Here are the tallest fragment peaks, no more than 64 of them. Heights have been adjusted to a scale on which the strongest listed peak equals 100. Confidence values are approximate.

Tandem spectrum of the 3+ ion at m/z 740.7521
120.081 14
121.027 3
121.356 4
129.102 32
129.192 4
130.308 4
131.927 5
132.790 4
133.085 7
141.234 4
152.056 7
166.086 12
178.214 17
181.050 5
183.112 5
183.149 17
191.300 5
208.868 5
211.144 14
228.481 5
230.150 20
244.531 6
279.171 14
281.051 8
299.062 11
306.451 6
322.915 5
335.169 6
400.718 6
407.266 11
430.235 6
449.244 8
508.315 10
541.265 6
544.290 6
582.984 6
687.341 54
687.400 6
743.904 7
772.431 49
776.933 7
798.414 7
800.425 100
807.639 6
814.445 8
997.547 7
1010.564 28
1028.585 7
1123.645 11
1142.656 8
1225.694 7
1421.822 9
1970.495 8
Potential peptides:
1. RTAVDSGIPLLTNFQVTKLF, 90%
Modifications: none
Molecular formula: C102H166N26O29
Calculated monoisotopic mass: 2219.2314 Da
Error: +1.4 ppm
Bonds covered: 9 of 19
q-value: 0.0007
Protein: Carbamoyl-phosphate synthase [ammonia], mitochondrial (CPS1, P31327)
Precursor neutral mass: 2219.234 Da
Residues whose order the peaks leave open: R1-G7, T12-V16
Fragment matches: 120.081 = F immonium, 166.086 = y1, 183.149 = internal IP-CO, 211.144 = internal IP, 230.150 = internal TK, 279.171 = y2, 335.169 = b7-H2O 2+, 400.718 = b8 2+, 407.266 = y3, 449.244 = b9 2+, 508.315 = y4, 687.341 = b7, 772.431 = a8, 800.425 = b8, 1010.564 = b10, 1123.645 = b11

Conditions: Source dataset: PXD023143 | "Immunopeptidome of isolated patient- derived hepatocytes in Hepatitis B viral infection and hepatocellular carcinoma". The sample is from Homo sapiens. Experimental condition: extract: HLA-I bound peptides (immunoprecipitation). These peptides were analyzed without prior protease digestion. Acquisition details: instrument Orbitrap Fusion Lumos, fragmentation HCD.